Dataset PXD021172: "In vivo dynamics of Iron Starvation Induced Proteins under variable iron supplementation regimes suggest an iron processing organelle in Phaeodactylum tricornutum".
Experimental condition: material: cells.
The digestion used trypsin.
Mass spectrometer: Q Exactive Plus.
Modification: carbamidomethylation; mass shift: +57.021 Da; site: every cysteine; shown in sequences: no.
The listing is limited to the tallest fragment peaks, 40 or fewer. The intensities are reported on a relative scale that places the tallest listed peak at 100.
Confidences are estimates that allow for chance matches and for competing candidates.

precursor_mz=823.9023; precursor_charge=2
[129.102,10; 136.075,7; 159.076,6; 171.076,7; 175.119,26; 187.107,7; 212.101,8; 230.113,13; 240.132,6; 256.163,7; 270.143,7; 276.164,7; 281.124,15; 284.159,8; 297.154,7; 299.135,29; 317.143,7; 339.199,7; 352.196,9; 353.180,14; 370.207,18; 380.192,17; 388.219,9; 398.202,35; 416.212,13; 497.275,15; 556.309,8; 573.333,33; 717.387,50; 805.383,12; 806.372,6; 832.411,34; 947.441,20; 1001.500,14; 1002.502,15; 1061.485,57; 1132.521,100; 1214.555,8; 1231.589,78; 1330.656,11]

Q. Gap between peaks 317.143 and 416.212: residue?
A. A gap of 99.069 fits valine (V), residue mass 99.068.

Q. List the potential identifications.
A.
- AGTSVVANDDGSPSLTR | 0.99

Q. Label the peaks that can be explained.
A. 1132.52 -> y_11, 1231.59 -> y_12, 1061.49 -> y_10, 717.39 -> y_7, 398.20 -> b_5-H2O, 832.41 -> y_8, 573.33 -> y_5, 299.14 -> b_4-H2O, 175.12 -> y_1, 947.44 -> y_9, 497.28 -> b_6-H2O, 230.11 -> b_3, 416.21 -> b_5, 1330.66 -> y_13, 388.22 -> a_5, 1214.56 -> y_12-NH3, 212.10 -> b_3-H2O, 556.31 -> y_5-NH3, 276.16 -> y_2, 187.11 -> internal SV, 317.14 -> b_4, 159.08 -> internal GT

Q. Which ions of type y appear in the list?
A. y1, y2, y5, y7, y8, y9, y10, y11, y12 and y13.

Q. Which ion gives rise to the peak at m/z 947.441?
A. m/z 947.441 is labelled y_9, which refers to the last 9 residues (DDGSPSLTR), charge 1+.

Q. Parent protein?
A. Aspartate/glutamate/uridylate kinase domain-containing protein (PTTT1_LOCUS31643, A0A8J9SZJ0), residues 33 to 49.

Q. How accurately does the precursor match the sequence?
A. Calculated m/z 823.9026 implies an error of -0.4 ppm.